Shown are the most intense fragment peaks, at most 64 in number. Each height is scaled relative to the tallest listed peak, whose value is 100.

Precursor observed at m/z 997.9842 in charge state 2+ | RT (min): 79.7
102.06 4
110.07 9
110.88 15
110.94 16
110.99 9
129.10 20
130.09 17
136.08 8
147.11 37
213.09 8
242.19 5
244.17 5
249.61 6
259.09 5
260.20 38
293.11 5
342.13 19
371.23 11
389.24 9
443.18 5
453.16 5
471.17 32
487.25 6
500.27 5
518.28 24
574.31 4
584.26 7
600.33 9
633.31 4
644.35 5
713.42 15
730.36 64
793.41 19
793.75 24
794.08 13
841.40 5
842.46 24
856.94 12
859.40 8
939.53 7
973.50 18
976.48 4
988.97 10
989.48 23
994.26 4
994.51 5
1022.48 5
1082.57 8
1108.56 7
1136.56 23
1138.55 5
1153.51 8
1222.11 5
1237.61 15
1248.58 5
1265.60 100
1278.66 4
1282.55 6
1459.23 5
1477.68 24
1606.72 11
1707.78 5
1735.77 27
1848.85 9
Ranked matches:
- RAMQIIEMYEPDEELK, 0.99
Modified residues: none
Formula: C86H139N21O29S2
Calculated monoisotopic mass: 1993.9489 Da
Precursor error: +2.5 ppm
Share of listed intensity explained: 78%
Bonds covered: 12 of 15
Protein: 1-phosphatidylinositol 4,5-bisphosphate phosphodiesterase (Plcb4, Q91UZ1)
Residues: 267-282
Organism: Mus musculus
Measured neutral mass: 1993.954 Da
Assigned peaks:
102.06,imm. E
129.10,y1-H2O
130.09,y1-NH3
136.08,imm. Y
147.11,y1
213.09,int PD
242.19,y2-H2O
259.09,int EE
260.20,y2
293.11,int YE
342.13,int EPD
371.23,y3-H2O
389.24,y3
471.17,int EPDE
487.25,b4
500.27,y4-H2O
518.28,y4
584.26,int PDEEL
600.33,b5
633.31,y5
713.42,b6
730.36,y6
841.40,y7-H2O
842.46,b7
859.40,y7
973.50,b8
988.97,parent-H2O++
989.48,parent-NH3++
1022.48,y8
1108.56,a9
1136.56,b9
1153.51,y9
1237.61,a10
1248.58,b10-NH3
1265.60,b10
1282.55,y10
1477.68,b12
1606.72,b13
1707.78,a14
1735.77,b14
1848.85,b15

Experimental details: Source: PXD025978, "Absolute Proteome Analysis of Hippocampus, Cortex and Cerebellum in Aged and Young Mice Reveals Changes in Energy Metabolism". This sample is of Mus musculus origin. Recorded for this sample: strain: C57BL/10J; extract: SDS lysate, MED FASP LysC and trypsin digest. The proteins were cleaved with trypsin. Fragmentation was carried out by HCD, with Q Exactive HF as the instrument.